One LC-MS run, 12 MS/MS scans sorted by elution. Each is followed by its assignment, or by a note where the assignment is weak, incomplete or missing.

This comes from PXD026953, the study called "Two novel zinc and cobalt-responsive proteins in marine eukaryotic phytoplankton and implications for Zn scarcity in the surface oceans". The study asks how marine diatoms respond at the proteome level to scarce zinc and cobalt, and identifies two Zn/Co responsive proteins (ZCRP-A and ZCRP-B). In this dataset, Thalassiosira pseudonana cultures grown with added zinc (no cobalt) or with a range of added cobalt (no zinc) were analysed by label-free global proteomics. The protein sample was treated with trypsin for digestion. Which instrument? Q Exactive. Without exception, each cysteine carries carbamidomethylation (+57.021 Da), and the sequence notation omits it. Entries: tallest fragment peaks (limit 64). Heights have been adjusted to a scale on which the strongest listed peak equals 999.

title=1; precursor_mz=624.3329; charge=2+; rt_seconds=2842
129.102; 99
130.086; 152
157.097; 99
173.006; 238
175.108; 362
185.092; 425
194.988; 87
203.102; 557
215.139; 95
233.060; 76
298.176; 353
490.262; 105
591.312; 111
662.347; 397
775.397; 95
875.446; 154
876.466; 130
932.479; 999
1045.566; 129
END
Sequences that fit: {"TTLGGGVATTGGQK": "90%"}
Intensity explained: 83% | Backbone bonds with an ion: 5 of 13 | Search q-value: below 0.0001
Peak assignments:
932.479,y11+
203.102,b2+
185.092,b2-H2O+
662.347,y7+
175.108,a2+
298.176,b3-H2O+
130.086,y1-NH3+
1045.566,y12+
591.312,y6+
490.262,y5+
157.097,int. GV
129.102,y1-H2O+
215.139,int. TL

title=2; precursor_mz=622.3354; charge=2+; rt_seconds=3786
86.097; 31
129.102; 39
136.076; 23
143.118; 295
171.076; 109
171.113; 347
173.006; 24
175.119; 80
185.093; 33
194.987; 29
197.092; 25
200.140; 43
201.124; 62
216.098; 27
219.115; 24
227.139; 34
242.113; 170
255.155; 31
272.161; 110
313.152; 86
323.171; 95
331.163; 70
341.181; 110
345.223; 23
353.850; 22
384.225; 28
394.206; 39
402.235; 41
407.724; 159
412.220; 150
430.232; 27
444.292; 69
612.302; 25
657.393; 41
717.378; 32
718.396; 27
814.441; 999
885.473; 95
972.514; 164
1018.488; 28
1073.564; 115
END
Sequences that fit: {"AVTSAPSADVVAR": "99%"}
Intensity explained: 73% | Backbone bonds with an ion: 8 of 12 | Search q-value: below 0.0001
Peak assignments:
814.441,y8+
171.113,b2+
143.118,a2+
972.514,y10+
407.724,y8++
412.220,b5-H2O+
1073.564,y11+
272.161,b3+
341.181,b4-H2O+
885.473,y9+
175.119,y1+
444.292,y4+
201.124,int. VT
402.235,a5+
185.093,int. PS
717.378,y7+
430.232,b5+
345.223,y3+

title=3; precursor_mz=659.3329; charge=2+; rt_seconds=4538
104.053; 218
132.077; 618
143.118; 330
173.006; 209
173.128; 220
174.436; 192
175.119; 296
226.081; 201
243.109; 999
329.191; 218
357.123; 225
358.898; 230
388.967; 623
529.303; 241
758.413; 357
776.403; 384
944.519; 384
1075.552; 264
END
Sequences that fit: {"NQMSVQTPGSLR": "90%"}
Intensity explained: 51% | Backbone bonds with an ion: 5 of 11 | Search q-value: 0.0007
Peak assignments:
243.109,b2+
944.519,y9+
758.413,y7+
175.119,y1+
1075.552,y10+
529.303,y5+
357.123,b3-NH3+
104.053,M immonium
226.081,b2-NH3+

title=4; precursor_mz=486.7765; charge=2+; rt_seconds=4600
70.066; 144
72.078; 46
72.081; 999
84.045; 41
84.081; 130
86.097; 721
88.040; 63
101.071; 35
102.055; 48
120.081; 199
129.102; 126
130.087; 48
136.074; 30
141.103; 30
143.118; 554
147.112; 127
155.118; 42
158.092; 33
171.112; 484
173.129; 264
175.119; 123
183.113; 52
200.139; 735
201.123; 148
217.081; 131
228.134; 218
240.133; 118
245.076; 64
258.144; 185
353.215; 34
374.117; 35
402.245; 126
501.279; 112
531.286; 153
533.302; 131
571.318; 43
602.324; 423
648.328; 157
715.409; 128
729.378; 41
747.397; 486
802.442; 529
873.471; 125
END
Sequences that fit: {"VASLAELNR": "99%"}
Intensity explained: 74% | Backbone bonds with an ion: 7 of 8 | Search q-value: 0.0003
Peak assignments:
72.081,V immonium
200.139,int. LN-CO
86.097,L/I immonium
143.118,a2+
802.442,y7+
171.112,b2+
602.324,y5+
173.129,int. SL-CO
228.134,int. LN
258.144,b3+
531.286,y4+
201.123,int. SL
715.409,y6+
402.245,y3+
873.471,y8+
175.119,y1+
240.133,b3-H2O+
183.113,int. SL-H2O
102.055,E immonium
84.045,E-H2O immonium
353.215,b4-H2O+
158.092,y1-NH3+

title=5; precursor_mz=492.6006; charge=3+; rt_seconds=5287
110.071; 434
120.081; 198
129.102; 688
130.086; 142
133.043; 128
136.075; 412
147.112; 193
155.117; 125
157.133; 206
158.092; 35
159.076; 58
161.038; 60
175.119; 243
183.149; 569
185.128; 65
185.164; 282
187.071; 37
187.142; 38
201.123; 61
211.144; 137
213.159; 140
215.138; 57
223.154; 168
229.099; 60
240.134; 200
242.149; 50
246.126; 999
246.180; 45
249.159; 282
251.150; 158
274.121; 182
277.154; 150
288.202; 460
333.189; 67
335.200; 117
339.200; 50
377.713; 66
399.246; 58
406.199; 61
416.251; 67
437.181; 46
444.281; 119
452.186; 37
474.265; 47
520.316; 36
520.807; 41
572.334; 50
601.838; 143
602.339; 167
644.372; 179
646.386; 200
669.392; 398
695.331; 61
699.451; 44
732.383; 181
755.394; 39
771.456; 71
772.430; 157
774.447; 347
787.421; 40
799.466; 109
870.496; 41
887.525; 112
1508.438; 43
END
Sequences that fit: {"CIYLEKPGAPTVK": "99%"}
Intensity explained: 41% | Backbone bonds with an ion: 8 of 12 | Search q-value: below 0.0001
Peak assignments:
246.126,a2+
129.102,y1-H2O+
136.075,Y immonium
669.392,y7+
249.159,y5-H2O++
147.112,y1+
274.121,b2+
602.339,y11++ iso1
601.838,y11++
130.086,y1-NH3+
133.043,a1+
444.281,y4+
335.200,y7++
406.199,int. YLE
399.246,y8++
572.334,y6+
437.181,b3+
246.180,y2+

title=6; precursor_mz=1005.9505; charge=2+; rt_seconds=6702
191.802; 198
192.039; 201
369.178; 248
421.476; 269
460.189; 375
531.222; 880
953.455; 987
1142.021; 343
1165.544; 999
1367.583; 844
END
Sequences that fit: {"DLCAAISDPDPSDGVYTSK": "90%"}
Intensity explained: 76% | Backbone bonds with an ion: 5 of 18 | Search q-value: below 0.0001
Peak assignments:
1165.544,y11+
953.455,y9+
531.222,b5+
1367.583,y13+
460.189,b4+

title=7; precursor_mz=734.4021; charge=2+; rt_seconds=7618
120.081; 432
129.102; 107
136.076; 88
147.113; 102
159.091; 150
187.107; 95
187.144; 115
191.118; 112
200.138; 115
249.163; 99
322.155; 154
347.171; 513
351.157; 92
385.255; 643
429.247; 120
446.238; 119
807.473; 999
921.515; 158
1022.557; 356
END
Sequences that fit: {"FAQVTNPPIDPLR": "45%", "FAQVTNPPIDPIR": "45%"}
Mass alone cannot separate the I and L versions.
Peak assignments for the leading candidate:
807.473,y7+
385.255,y3+
347.171,b3+
120.081,F immonium
1022.557,y9+
921.515,y8+
446.238,b4+
191.118,a2+

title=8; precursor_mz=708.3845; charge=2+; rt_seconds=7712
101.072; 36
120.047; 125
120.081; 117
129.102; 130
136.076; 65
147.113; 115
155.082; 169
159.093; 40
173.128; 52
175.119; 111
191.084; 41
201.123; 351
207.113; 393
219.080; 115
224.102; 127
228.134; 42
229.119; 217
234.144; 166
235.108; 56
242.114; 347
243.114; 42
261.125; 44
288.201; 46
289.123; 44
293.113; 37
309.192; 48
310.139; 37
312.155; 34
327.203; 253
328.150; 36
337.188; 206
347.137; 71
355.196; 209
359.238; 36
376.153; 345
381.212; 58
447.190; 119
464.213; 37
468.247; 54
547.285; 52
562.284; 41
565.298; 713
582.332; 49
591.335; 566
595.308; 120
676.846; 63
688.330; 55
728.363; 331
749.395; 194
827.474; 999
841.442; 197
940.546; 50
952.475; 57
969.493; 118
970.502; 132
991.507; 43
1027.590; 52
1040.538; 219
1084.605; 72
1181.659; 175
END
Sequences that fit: {"SFPGSLPNSAVALR": "99%"}
Intensity explained: 38% | Backbone bonds with an ion: 8 of 13 | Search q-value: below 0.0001
Peak assignments:
827.474,y8+
591.335,y12++
207.113,a2+
242.114,int. PGS
355.196,int. PGSL
1181.659,y12+
224.102,int. PGS-H2O
120.081,F immonium
175.119,y1+
1084.605,y11+
235.108,b2+
1027.590,y10+
940.546,y9+
582.332,y12-H2O++
288.201,y2+
359.238,y3+
Looks chimeric with: DLM(ox)AQLYPSFSK (2+, m/z 708.35): y1+ 147.113, b2+ 229.119, y2+ 234.144, b3+ 376.153, y3+ 381.212, b4+ 447.190, y4+ 468.247, y5+ 565.298, b6+ 688.330, y6+ 728.363, y7+ 841.442, y9+ 1040.538

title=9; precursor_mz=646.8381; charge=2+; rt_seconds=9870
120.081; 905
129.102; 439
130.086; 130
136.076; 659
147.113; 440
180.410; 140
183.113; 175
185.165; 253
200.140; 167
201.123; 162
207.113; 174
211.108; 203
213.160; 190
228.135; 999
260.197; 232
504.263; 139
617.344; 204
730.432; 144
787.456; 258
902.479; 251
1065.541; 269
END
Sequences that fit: {"LNYDGLIEDLK": "99%"}
Intensity explained: 69% | Backbone bonds with an ion: 8 of 10 | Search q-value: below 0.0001
Peak assignments:
228.135,b2+
136.076,Y immonium
147.113,y1+
129.102,y1-H2O+
1065.541,y9+
787.456,y7+
902.479,y8+
260.197,y2+
617.344,y5+
211.108,b2-NH3+
200.140,a2+
730.432,y6+
504.263,y4+
130.086,y1-NH3+

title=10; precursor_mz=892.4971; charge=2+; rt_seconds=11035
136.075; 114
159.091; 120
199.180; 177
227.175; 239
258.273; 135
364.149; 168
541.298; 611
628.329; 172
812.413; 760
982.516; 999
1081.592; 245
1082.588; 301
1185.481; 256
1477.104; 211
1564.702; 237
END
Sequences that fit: {"LIFTDIVGLPSSPPEAK": "90%"}
Intensity explained: 77% | Backbone bonds with an ion: 6 of 16 | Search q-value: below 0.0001
Peak assignments:
982.516,y10+
812.413,y8+
541.298,y5+
1082.588,y11+ iso1
1081.592,y11+
227.175,b2+
199.180,a2+
628.329,y6+
364.149,int. FTD

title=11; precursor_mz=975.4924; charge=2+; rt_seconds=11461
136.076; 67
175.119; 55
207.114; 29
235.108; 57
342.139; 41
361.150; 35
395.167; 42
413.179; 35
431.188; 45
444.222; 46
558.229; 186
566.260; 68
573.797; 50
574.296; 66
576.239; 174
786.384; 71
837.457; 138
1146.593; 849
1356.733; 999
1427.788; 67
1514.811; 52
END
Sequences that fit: {"YAGSGSAPLPPDLLSWYR": "90%"}
Intensity explained: 85% | Backbone bonds with an ion: 7 of 17 | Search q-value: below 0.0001
Peak assignments:
1356.733,y11+
1146.593,y9+
576.239,b7-H2O+
837.457,y6+
786.384,b9-H2O+
1427.788,y12+
136.076,Y immonium
574.296,y9++ iso1
235.108,b2+
175.119,y1+
1514.811,y13+
573.797,y9++
361.150,b4-H2O+
207.114,a2+

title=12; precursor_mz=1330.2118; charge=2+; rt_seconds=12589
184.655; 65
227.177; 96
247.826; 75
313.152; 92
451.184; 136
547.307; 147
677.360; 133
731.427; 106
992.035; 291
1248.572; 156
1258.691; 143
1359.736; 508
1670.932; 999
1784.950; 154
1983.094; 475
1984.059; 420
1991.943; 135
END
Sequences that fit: {"LIFSESPTNPTLTLADLDAISEIAK": "90%"}
Intensity explained: 79% | Backbone bonds with an ion: 8 of 24 | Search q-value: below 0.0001
Peak assignments:
1670.932,y16+
1359.736,y13+
1983.094,y19+
992.035,y19++
1784.950,y17+
547.307,y5+
1258.691,y12+
451.184,int. FSES
677.360,b6+
731.427,y7+
227.177,b2+
313.152,int. PTN